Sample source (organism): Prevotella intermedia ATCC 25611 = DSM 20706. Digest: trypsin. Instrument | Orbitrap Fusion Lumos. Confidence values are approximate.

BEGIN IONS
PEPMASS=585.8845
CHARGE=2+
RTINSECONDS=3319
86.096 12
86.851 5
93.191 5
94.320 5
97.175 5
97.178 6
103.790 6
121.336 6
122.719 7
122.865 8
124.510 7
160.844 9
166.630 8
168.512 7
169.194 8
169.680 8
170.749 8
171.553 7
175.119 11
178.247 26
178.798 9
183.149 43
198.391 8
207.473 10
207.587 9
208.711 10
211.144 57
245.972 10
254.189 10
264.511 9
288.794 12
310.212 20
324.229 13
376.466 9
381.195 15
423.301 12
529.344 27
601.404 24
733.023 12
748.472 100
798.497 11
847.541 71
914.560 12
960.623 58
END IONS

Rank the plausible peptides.
LPLVFTILVR
Assignment confidence: high

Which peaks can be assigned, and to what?
175.119 [y1+], 601.404 [y5+], 748.472 [y6+], 847.541 [y7+], 960.623 [y8+], 529.344 [y9++], 211.144 [b2+], 324.229 [b3+], 423.301 [b4+], 183.149 [a2+], 310.212 [int. PLV], 86.096 [Imm-L/I]

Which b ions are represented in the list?
b2, b3 and b4.

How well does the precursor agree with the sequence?
The mass error is +0.7 ppm, as the calculated m/z is 585.8841.

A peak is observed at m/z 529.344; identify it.
m/z 529.344 is due to y9++, that is, the last 9 residues (PLVFTILVR), charge 2+.